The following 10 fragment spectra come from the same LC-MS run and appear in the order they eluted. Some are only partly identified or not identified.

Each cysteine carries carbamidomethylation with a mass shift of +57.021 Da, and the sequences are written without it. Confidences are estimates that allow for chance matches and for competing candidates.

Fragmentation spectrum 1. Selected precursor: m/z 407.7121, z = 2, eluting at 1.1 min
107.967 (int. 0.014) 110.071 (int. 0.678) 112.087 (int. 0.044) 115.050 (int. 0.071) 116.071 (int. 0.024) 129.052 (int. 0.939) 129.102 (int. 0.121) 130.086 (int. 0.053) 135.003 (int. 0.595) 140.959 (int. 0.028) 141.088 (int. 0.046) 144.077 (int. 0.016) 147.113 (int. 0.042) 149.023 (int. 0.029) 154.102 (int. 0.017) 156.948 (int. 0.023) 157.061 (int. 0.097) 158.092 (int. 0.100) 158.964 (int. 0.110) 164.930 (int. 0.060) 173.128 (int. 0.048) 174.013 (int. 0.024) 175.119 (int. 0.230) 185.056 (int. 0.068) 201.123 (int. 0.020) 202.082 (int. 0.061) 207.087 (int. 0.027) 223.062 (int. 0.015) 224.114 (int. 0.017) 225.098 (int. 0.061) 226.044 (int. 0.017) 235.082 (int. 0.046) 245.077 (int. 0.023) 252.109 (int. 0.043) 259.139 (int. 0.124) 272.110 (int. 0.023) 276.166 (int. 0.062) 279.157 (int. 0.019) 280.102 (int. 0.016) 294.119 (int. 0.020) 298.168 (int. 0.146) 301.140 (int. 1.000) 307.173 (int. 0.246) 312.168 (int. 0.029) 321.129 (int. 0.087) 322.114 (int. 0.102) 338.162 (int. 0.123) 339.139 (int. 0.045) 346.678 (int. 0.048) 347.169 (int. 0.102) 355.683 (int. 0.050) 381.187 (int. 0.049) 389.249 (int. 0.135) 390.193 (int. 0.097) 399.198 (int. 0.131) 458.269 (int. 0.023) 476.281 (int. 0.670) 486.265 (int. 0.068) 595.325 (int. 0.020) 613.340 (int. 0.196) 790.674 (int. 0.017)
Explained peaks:
m/z 175.119: y1 +R
m/z 276.166: y2 +T
m/z 389.249: y3 +L
m/z 476.281: y4 +S
m/z 613.340: y5 +H
m/z 307.173: y5++
m/z 202.082: b2 +SN
m/z 339.139: b3 +H
m/z 158.092: y1-NH3
m/z 259.139: y2-NH3
m/z 458.269: y4-H2O
m/z 595.325: y5-H2O
m/z 298.168: y5-H2O++
m/z 355.683: y6-NH3++
m/z 185.056: b2-NH3
m/z 321.129: b3-H2O
m/z 322.114: b3-NH3
m/z 399.198: p-NH3++
m/z 173.128: internal-SL-CO
m/z 201.123: internal-SL
m/z 207.087: internal-HS-H2O
m/z 224.114: internal-NH-CO
m/z 225.098: internal-HS
m/z 252.109: internal-NH
m/z 110.071: immonium H
m/z 112.087: immonium R-NH3
Call: SNHSLTR (confidence 0.99)
Measured neutral mass: 813.410 Da

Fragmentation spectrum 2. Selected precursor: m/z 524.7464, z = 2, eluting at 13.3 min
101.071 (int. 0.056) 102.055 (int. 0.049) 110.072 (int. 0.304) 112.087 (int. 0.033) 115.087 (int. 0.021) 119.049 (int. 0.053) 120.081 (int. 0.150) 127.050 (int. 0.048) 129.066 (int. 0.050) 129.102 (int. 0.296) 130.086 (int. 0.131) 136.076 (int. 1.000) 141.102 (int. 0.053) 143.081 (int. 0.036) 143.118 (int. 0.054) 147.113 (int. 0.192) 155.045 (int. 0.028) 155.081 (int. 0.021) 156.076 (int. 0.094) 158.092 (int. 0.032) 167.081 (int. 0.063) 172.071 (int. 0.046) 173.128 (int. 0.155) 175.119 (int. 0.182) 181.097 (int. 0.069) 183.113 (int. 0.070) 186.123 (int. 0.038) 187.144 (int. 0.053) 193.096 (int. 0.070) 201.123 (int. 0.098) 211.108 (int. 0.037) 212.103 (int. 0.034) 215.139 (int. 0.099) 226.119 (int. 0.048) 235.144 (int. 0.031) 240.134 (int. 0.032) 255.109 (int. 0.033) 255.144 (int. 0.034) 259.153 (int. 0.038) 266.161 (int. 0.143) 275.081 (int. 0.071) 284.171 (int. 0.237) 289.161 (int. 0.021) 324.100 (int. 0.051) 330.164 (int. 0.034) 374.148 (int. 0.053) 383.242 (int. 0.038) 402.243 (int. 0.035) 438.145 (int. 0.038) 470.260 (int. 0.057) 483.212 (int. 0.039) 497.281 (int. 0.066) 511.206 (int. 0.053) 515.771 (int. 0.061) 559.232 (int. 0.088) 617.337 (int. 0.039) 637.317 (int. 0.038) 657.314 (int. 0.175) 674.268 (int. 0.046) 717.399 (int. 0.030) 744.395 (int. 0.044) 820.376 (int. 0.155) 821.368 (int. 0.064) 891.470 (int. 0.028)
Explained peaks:
m/z 147.113: y1 +K
m/z 284.171: y2 +H
m/z 383.242: y3 +V
m/z 497.281: y4 +N
m/z 657.314: y5 +C
m/z 820.376: y6 +Y
m/z 129.102: y1-H2O
m/z 130.086: y1-NH3
m/z 266.161: y2-H2O
m/z 211.108: b2-H2O
m/z 102.055: a1
m/z 201.123: a2
m/z 275.081: internal-CN
m/z 324.100: internal-YC
m/z 374.148: internal-CNV
m/z 438.145: internal-YCN
m/z 511.206: internal-CNVH
m/z 110.072: immonium H
m/z 136.076: immonium Y
Call: (fo)-TVYCNVHK (confidence 0.85); else other (confidence 0.15)
Measured neutral mass: 1047.478 Da

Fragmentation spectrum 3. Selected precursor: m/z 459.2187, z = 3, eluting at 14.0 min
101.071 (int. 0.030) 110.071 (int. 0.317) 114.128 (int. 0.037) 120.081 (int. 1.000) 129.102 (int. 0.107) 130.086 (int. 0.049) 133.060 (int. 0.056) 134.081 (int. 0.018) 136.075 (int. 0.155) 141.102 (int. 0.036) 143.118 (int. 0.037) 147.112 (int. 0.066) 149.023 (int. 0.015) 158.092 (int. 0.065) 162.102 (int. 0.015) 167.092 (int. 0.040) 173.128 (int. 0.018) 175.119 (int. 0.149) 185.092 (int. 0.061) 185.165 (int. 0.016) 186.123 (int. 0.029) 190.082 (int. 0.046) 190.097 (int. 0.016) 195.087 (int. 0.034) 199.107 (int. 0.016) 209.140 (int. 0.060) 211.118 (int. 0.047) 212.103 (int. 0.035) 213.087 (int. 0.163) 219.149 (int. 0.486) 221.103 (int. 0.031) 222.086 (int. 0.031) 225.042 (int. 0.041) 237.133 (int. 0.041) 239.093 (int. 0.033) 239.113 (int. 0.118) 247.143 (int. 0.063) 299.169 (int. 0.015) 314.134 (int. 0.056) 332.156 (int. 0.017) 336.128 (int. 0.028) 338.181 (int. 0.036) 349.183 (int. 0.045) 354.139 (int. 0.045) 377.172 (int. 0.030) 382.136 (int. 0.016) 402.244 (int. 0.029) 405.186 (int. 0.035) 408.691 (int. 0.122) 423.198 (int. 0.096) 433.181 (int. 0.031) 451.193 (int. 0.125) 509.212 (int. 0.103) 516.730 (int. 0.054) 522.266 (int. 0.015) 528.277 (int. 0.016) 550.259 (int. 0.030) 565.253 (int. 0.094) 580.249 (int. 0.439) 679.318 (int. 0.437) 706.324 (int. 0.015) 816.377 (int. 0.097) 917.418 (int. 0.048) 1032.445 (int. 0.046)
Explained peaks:
m/z 175.119: y1 +R
m/z 349.183: y3 +SS
m/z 509.212: y4 +C
m/z 580.249: y5 +A
m/z 679.318: y6 +V
m/z 816.377: y7 +H
m/z 408.691: y7++
m/z 917.418: y8 +T
m/z 1032.445: y9 +D
m/z 516.730: y9++
m/z 565.253: y10++ +P
m/z 377.172: y10+++
m/z 247.143: b2 +VF
m/z 158.092: y1-NH3
m/z 332.156: y3-NH3
m/z 219.149: a2
m/z 185.092: internal-PD-CO
m/z 209.140: internal-HV-CO
m/z 211.118: internal-TH-CO
m/z 213.087: internal-PD
m/z 221.103: internal-TH-H2O
m/z 237.133: internal-HV
m/z 239.113: internal-TH
m/z 314.134: internal-PDT
m/z 336.128: internal-DTH-H2O
m/z 338.181: internal-THV
m/z 354.139: internal-DTH
m/z 451.193: internal-PDTH
m/z 550.259: internal-PDTHV
m/z 110.071: immonium H
m/z 120.081: immonium F
Call: VFPDTHVACSSR (confidence 0.99)
Measured neutral mass: 1374.634 Da

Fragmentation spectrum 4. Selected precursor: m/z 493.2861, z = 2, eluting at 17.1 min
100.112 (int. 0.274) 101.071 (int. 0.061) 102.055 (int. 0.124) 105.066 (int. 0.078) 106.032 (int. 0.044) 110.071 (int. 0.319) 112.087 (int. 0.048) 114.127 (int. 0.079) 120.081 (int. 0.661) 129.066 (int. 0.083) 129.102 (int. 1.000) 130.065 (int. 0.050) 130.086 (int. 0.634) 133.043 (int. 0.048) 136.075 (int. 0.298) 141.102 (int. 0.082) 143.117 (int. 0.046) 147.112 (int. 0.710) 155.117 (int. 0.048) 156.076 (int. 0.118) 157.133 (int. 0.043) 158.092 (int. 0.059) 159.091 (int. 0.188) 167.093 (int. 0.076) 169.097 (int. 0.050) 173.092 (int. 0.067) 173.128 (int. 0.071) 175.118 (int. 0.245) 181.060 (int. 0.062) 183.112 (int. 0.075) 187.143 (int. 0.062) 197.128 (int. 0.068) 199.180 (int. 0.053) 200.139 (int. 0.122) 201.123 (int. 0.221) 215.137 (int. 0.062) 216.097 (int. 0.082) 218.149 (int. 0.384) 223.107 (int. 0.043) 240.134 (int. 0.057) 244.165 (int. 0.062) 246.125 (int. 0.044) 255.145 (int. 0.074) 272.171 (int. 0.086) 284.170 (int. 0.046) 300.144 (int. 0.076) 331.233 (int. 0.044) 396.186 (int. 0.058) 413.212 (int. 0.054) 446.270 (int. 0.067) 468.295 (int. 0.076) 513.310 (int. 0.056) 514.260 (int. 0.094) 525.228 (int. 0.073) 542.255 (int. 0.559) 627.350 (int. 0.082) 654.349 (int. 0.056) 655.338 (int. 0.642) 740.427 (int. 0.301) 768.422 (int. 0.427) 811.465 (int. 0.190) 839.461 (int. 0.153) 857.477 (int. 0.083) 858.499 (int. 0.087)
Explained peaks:
m/z 147.112: y1 +K
m/z 218.149: y2 +A
m/z 331.233: y3 +L
m/z 858.499: y7
m/z 284.170: b2 +(fo)-VR
m/z 413.212: b3 +E
m/z 542.255: b4 +E
m/z 655.338: b5 +I
m/z 768.422: b6 +L
m/z 839.461: b7 +A
m/z 129.102: y1-H2O
m/z 130.086: y1-NH3
m/z 200.139: y2-H2O
m/z 201.123: y2-NH3
m/z 396.186: b3-NH3
m/z 525.228: b4-NH3
m/z 514.260: a4
m/z 740.427: a6
m/z 811.465: a7
m/z 102.055: immonium E
m/z 112.087: immonium R-NH3
Call: (fo)-VREEILAK (confidence 0.90)
Measured neutral mass: 984.558 Da

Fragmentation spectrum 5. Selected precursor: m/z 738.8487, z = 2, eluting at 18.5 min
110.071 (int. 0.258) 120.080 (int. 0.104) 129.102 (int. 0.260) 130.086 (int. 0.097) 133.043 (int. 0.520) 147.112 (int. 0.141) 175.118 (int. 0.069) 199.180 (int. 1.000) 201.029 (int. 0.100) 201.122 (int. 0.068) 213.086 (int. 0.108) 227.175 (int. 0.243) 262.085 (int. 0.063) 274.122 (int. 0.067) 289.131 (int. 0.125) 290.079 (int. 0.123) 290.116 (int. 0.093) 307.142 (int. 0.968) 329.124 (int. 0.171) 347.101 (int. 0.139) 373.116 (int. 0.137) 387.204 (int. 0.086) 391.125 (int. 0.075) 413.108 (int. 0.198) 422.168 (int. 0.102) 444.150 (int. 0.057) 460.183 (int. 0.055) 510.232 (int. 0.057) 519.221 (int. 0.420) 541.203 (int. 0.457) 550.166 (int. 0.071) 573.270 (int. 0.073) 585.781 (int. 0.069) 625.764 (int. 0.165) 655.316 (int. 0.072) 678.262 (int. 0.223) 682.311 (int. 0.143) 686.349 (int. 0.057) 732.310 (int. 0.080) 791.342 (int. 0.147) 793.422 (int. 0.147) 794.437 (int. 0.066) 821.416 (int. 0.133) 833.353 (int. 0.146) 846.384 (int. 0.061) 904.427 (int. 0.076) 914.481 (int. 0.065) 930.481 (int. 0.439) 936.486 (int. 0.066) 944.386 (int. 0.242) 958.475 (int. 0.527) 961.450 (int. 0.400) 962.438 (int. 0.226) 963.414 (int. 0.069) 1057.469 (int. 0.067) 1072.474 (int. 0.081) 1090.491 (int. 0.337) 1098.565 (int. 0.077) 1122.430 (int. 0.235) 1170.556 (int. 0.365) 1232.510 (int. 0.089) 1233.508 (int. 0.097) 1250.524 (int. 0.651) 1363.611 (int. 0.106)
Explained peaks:
m/z 147.112: y1 +K
m/z 307.142: y2 +C
m/z 444.150: y3 +D(na)
m/z 541.203: y4 +P
m/z 678.262: y5 +H
m/z 791.342: y6 +L
m/z 904.427: y7 +L
m/z 961.450: y8 +G
m/z 1090.491: y9 +E
m/z 1250.524: y10 +C
m/z 625.764: y10++
m/z 1363.611: y11 +L
m/z 682.311: y11++
m/z 227.175: b2 +LL
m/z 387.204: b3 +C
m/z 573.270: b5 +EG
m/z 686.349: b6 +L
m/z 936.486: b8 +LH
m/z 1170.556: b10 +PD(na)
m/z 585.781: b10++
m/z 129.102: y1-H2O
m/z 130.086: y1-NH3
m/z 289.131: y2-H2O
m/z 290.116: y2-NH3
m/z 1072.474: y9-H2O
m/z 1232.510: y10-H2O
m/z 1233.508: y10-NH3
m/z 199.180: a2
m/z 262.085: internal-CE-CO
m/z 274.122: internal-LC
m/z 290.079: internal-CE
m/z 347.101: internal-CEG
m/z 460.183: internal-LCEG
m/z 110.071: immonium H
m/z 133.043: immonium C(cam)
Call: LLCEGLLHPDCK with a sodium ion in place of a proton (+21.982 Da); the site is not settled (confidence 0.90)
Measured neutral mass: 1475.683 Da

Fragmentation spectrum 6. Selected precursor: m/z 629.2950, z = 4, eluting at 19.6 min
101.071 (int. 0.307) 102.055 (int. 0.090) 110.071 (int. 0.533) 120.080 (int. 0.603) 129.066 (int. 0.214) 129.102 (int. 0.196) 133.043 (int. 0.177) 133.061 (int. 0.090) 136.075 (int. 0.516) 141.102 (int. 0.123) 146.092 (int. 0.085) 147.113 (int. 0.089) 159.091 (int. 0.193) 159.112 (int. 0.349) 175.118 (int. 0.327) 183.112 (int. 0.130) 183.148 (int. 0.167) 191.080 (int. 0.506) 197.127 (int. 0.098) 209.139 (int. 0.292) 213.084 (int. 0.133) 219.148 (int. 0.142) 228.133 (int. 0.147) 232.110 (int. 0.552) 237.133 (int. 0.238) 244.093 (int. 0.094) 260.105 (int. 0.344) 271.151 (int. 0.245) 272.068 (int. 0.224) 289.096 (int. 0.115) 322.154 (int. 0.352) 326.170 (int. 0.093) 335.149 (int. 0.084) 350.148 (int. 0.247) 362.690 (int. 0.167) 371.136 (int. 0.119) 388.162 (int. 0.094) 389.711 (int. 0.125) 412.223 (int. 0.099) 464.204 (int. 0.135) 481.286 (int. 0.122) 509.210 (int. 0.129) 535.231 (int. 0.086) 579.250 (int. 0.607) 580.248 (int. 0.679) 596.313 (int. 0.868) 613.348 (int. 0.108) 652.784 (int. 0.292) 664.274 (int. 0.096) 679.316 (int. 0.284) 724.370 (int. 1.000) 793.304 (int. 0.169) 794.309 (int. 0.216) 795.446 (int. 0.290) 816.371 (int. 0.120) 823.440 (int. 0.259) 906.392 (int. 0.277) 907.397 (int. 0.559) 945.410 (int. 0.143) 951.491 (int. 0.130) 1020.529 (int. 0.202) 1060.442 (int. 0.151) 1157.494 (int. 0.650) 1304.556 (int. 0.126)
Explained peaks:
m/z 175.118: y1 +R
m/z 509.210: y4 +CSS
m/z 580.248: y5 +A
m/z 679.316: y6 +V
m/z 816.371: y7 +H
m/z 945.410: y8 +T(fo)
m/z 1060.442: y9 +D
m/z 1157.494: y10 +P
m/z 579.250: y10++
m/z 1304.556: y11 +F
m/z 652.784: y11++
m/z 271.151: b3 +GGR
m/z 481.286: b5 +PL
m/z 596.313: b6 +D
m/z 724.370: b7 +Q
m/z 362.690: b7++
m/z 823.440: b8 +V
m/z 412.223: b8++
m/z 951.491: b9 +Q
m/z 464.204: y8-H2O++
m/z 795.446: a8
m/z 209.139: internal-HV-CO
m/z 213.084: internal-PD
m/z 228.133: internal-QV
m/z 232.110: internal-CV-CO
m/z 237.133: internal-HV
m/z 244.093: internal-DQ
m/z 260.105: internal-CV
m/z 289.096: internal-QC
m/z 326.170: internal-PLD
m/z 388.162: internal-VQC
m/z 535.231: internal-QCVF
m/z 101.071: immonium Q
m/z 110.071: immonium H
m/z 120.080: immonium F
m/z 133.043: immonium C(cam)
Call: GGRPLDQVQCVFPDT(fo)HVACSSR (confidence 0.90)
Measured neutral mass: 2513.151 Da

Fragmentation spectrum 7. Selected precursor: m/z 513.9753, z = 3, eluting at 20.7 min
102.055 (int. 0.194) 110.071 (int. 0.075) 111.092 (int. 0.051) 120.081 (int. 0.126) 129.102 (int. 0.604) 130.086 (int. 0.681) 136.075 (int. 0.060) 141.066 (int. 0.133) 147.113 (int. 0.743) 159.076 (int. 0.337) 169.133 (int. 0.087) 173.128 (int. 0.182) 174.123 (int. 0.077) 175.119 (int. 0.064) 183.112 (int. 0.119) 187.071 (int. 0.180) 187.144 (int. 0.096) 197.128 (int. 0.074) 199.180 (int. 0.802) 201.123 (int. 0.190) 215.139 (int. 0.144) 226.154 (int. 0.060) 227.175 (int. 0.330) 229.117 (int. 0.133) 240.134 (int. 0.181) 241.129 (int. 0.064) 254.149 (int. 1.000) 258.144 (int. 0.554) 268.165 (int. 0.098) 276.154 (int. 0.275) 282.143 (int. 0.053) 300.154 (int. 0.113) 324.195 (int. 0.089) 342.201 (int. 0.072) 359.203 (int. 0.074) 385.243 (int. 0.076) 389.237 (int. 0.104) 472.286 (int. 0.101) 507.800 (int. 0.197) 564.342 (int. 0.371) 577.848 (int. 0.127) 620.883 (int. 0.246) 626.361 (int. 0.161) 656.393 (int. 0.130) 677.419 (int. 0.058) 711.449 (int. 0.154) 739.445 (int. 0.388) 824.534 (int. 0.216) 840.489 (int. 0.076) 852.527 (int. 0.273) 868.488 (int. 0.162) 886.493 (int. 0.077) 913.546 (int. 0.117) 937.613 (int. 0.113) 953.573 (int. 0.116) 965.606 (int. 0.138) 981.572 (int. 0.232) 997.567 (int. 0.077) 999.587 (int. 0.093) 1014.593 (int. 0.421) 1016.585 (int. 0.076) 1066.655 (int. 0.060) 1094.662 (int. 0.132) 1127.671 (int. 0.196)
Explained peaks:
m/z 147.113: y1 +K
m/z 276.154: y2 +E
m/z 389.237: y3 +L
m/z 656.393: y6 +PVA
m/z 913.546: y8 +TR
m/z 1014.593: y9 +T
m/z 507.800: y9++
m/z 1127.671: y10 +I
m/z 564.342: y10++
m/z 620.883: y11++ +L
m/z 677.419: y12++ +L
m/z 187.071: b2 +(fo)-AS
m/z 300.154: b3 +L
m/z 981.572: b9
m/z 129.102: y1-H2O
m/z 130.086: y1-NH3
m/z 258.144: y2-H2O
m/z 997.567: y9-NH3
m/z 282.143: b3-H2O
m/z 159.076: a2
m/z 953.573: a9
m/z 268.165: internal-PVA
m/z 359.203: internal-TTR
m/z 472.286: internal-ITTR
m/z 102.055: immonium E
Call: (fo)-ASLLITTRPVALEK (confidence 0.65); else AS(fo)LLITTRPVALEK (confidence 0.20); else other (confidence 0.15)
The site of the modification is ambiguous.
Measured neutral mass: 1538.904 Da

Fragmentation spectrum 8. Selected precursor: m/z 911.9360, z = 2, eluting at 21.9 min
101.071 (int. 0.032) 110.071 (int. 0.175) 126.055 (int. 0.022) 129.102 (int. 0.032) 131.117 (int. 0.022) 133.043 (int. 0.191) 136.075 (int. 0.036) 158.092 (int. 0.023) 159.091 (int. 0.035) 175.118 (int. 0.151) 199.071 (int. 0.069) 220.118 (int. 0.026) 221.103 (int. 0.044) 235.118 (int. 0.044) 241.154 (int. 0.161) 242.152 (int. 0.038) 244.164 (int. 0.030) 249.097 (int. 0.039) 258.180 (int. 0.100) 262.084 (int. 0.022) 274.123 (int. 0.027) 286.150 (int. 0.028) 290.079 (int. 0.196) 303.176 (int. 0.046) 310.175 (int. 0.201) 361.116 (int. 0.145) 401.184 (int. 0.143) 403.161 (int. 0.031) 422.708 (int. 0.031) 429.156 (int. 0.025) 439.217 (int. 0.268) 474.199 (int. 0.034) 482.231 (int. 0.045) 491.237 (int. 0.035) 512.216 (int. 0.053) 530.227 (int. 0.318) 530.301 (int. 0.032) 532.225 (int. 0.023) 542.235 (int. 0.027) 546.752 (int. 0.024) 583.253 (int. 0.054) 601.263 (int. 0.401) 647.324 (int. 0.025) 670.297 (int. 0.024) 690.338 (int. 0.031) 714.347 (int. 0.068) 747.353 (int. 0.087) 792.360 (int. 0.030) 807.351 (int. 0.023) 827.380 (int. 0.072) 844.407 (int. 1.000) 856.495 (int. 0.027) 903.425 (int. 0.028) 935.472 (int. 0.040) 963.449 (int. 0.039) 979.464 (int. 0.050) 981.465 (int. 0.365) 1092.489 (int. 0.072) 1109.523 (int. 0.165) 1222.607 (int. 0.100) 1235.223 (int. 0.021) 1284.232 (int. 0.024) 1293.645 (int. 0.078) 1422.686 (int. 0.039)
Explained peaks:
m/z 175.118: y1 +R
m/z 303.176: y2 +Q
m/z 530.301: y4 +NI
m/z 690.338: y5 +C
m/z 747.353: y6 +G
m/z 844.407: y7 +P
m/z 422.708: y7++
m/z 981.465: y8 +H
m/z 491.237: y8++
m/z 1109.523: y9 +Q
m/z 1222.607: y10 +L
m/z 1293.645: y11 +A
m/z 647.324: y11++
m/z 1422.686: y12 +E
m/z 241.154: b2 +(fo)-VL
m/z 401.184: b3 +C
m/z 530.227: b4 +E
m/z 601.263: b5 +A
m/z 714.347: b6 +L
m/z 979.464: b8 +QH
m/z 158.092: y1-NH3
m/z 286.150: y2-NH3
m/z 827.380: y7-NH3
m/z 1092.489: y9-NH3
m/z 546.752: y9-NH3++
m/z 512.216: b4-H2O
m/z 583.253: b5-H2O
m/z 903.425: p-NH3++
m/z 235.118: internal-HP
m/z 262.084: internal-CE-CO
m/z 274.123: internal-LC
m/z 290.079: internal-CE
m/z 361.116: internal-CEA
m/z 403.161: internal-LCE
m/z 429.156: internal-PGCN
m/z 474.199: internal-LCEA
m/z 542.235: internal-PGCNI
m/z 670.297: internal-PGCNIQ
m/z 101.071: immonium Q
m/z 110.071: immonium H
m/z 133.043: immonium C(cam)
Call: (fo)-VLCEALQHPGCNIQR (confidence 0.90)
Measured neutral mass: 1821.857 Da

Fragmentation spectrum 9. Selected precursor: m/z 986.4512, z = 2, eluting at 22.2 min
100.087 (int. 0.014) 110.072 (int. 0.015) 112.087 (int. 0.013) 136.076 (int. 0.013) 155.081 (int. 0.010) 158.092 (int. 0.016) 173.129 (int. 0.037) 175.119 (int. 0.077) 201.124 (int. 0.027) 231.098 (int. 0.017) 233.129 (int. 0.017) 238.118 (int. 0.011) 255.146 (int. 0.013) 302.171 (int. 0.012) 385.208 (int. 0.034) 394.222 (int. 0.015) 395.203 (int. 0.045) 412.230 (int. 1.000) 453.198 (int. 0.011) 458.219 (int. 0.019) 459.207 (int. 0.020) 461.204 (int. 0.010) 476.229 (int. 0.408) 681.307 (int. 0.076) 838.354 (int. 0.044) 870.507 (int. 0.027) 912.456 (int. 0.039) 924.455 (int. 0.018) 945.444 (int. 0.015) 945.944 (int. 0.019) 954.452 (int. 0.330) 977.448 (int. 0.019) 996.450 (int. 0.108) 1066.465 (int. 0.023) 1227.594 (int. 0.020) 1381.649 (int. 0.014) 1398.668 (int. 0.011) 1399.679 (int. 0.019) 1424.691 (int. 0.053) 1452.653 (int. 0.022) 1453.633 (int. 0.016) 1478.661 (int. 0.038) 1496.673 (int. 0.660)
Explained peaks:
m/z 175.119: y1 +R
m/z 476.229: y4 +PGM(ox)
m/z 201.124: b2 +SL
m/z 302.171: b3 +T
m/z 453.198: b4 +E(na)
m/z 681.307: b6 +LD
m/z 996.450: b9 +LSD
m/z 1381.649: b13
m/z 1496.673: b14 +D
m/z 158.092: y1-NH3
m/z 412.230: y4-CH4SO
m/z 458.219: y4-H2O
m/z 459.207: y4-NH3
m/z 912.456: y9-CH4SO
m/z 1227.594: y12-CH4SO
m/z 1478.661: b14-H2O
m/z 173.129: a2
m/z 954.452: p-CH4SO++
m/z 977.448: p-H2O++
m/z 155.081: internal-PG
m/z 112.087: immonium R-NH3
Call: SLTELDLSDNTLGDPGM(ox)R with a sodium ion in place of a proton (+21.982 Da) (unlocalised) (confidence 0.35); else SLTELDLSDNTLGDP(ox)GMR + a sodium ion in place of a proton (+21.982 Da) (site open) (confidence 0.05); else other (confidence 0.60)
The site of the modification is ambiguous.
Measured neutral mass: 1970.888 Da

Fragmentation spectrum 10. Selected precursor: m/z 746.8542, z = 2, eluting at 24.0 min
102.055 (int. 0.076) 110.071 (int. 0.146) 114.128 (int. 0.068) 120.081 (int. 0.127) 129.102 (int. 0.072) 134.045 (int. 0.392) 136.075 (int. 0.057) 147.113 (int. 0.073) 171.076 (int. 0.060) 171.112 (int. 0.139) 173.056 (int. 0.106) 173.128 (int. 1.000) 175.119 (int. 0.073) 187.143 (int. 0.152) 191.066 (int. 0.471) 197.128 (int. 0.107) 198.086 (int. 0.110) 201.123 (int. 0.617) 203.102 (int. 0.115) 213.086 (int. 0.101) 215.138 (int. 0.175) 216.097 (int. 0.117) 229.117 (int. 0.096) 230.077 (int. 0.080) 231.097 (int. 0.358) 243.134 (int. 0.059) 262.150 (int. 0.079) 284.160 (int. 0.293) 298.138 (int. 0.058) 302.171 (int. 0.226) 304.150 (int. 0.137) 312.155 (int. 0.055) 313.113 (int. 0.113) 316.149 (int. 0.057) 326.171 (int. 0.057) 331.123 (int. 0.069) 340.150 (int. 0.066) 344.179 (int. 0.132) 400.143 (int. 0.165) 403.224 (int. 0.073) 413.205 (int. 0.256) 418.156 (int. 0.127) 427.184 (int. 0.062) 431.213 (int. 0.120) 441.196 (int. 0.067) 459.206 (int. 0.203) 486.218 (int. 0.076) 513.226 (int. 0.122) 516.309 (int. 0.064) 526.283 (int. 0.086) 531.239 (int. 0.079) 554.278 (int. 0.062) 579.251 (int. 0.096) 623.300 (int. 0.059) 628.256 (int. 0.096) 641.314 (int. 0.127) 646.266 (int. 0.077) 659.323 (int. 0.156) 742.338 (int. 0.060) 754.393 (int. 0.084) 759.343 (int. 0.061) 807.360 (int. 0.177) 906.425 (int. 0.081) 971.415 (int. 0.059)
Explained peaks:
m/z 134.045: y1 +D
m/z 191.066: y2 +G
m/z 304.150: y3 +L
m/z 201.123: b2 +SL
m/z 302.171: b3 +T
m/z 431.213: b4 +E
m/z 659.323: b6 +LD
m/z 173.056: y2-H2O
m/z 284.160: b3-H2O
m/z 413.205: b4-H2O
m/z 526.283: b5-H2O
m/z 641.314: b6-H2O
m/z 754.393: b7-H2O
m/z 173.128: a2
m/z 171.112: internal-LG
m/z 187.143: internal-LT-CO
m/z 197.128: internal-LT-H2O
m/z 198.086: internal-NT-H2O
m/z 203.102: internal-TE-CO
m/z 213.086: internal-TE-H2O
m/z 215.138: internal-LT
m/z 216.097: internal-NT
m/z 229.117: internal-LD
m/z 230.077: internal-DN
m/z 231.097: internal-TE
m/z 243.134: internal-EL
m/z 298.138: internal-DLS-H2O
m/z 313.113: internal-DNT-H2O
m/z 316.149: internal-DLS
m/z 326.171: internal-LTE-H2O
m/z 331.123: internal-DNT
m/z 344.179: internal-LTE
m/z 418.156: internal-SDNT
m/z 459.206: internal-TELD
m/z 102.055: immonium E
Call: SLTELDLSDNTLGD (confidence 0.99)
Measured neutral mass: 1491.694 Da

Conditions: Sample origin: Mus musculus. The proteins underwent trypsin digestion. MS/MS on Q Exactive HF, fragmentation by HCD.